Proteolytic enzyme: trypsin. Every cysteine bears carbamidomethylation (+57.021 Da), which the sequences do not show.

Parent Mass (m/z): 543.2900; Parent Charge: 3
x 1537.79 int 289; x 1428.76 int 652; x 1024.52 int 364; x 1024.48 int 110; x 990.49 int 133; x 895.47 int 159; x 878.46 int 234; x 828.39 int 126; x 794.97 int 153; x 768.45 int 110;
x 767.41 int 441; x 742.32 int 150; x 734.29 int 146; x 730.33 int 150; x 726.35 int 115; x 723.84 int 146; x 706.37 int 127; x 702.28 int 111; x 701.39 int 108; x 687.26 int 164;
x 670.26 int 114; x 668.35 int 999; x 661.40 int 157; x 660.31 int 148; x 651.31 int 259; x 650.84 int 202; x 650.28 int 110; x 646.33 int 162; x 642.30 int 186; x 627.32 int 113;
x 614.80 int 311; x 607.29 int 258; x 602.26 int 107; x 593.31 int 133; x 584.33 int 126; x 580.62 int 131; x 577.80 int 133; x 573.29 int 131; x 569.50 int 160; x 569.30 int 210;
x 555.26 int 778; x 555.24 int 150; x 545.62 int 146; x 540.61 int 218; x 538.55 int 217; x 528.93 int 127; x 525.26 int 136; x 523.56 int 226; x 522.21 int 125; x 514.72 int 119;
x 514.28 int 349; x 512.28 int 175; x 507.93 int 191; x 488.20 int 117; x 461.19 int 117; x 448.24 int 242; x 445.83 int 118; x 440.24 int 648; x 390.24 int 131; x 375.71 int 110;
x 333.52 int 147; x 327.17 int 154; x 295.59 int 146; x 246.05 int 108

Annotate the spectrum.
y3 +HQR at 440.24, y4 +D at 555.26, y5 +L at 668.35, y6 +V at 767.41, y7 +Q at 895.47, y7^2+ at 448.24, y8 +E at 1024.52, y9^2+ +L at 569.30, y10^2+ +Y at 650.84, y11 +K at 1428.76, y5-NH3 at 651.31, y7-NH3 at 878.46, y11-NH3^2+ at 706.37

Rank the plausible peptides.
- AQKYLEQVLDHQR (99%)

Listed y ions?
y3, y4, y5, y6, y7, y8, y9, y10 and y11.

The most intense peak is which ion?
m/z: 668.35 | Ion: y5 | Description: the last 5 residues (LDHQR), charge 1+